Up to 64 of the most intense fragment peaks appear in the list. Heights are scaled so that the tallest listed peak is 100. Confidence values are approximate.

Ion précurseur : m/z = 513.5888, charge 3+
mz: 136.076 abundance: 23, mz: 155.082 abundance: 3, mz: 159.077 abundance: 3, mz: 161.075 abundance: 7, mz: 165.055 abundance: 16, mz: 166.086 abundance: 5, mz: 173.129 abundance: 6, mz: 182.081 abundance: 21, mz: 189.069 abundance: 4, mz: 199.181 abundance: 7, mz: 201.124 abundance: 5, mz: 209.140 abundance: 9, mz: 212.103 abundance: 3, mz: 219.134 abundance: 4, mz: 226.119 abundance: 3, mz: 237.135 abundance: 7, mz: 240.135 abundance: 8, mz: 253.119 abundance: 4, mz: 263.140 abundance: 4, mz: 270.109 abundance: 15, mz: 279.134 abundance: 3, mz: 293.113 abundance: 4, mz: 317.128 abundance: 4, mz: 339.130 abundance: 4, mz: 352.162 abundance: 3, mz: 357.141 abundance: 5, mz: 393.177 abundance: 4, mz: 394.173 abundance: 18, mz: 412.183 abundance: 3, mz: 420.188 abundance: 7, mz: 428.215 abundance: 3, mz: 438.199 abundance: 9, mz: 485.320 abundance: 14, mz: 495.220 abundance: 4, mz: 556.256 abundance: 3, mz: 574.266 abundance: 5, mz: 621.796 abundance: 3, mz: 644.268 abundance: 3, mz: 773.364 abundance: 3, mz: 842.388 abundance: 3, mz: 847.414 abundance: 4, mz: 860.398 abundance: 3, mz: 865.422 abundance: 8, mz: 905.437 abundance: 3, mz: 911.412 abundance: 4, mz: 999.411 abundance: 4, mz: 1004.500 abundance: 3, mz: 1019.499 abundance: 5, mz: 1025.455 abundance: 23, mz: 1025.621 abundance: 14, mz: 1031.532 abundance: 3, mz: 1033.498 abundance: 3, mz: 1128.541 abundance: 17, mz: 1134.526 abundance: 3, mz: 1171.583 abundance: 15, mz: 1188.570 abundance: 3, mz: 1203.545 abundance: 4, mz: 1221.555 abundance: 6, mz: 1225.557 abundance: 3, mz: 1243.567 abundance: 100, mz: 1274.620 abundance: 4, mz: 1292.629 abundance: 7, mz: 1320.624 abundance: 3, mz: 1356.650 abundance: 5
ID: GMQKEKYPGDSVVT - 0.99
Precursor error: -0.0 ppm
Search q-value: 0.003
From protein: Propionyl-CoA carboxylase beta chain, mitochondrial (pccb-1, Q20676)
Location: 92-105
Protein's organism: Caenorhabditis elegans
Fragment annotation: immonium Y at 136.076; b(7) at 865.422; a(2) at 161.075; a(12) at 1292.629; b(11) at 1221.555; y(2)-H2O at 201.124; b(5) at 574.266; b(9) at 1019.499; b(2) at 189.069; b(3) at 317.128; b(11)-H2O at 1203.545; y(2) at 219.134; b(7)-H2O at 847.414; b(5)-H2O at 556.256; b(12) at 1320.624; b(10) at 1134.526

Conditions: Organism of origin: Caenorhabditis elegans. The sample: strain: syp-4::ha(ie29); gfp::cosa-1(meIs8); genotype: HA-tagged SYP-4, GFP-tagged COSA-1; material: meiotic nuclei from germline; time: young adult (48 hours after L1); medium: peptone-enriched nematode growth medium with E. coli OP50; treatment: bait: anti-HA antibody (SYP-4::HA); extract: anti-HA immunoprecipitation, in-gel digestion. The protease used was chymotrypsin.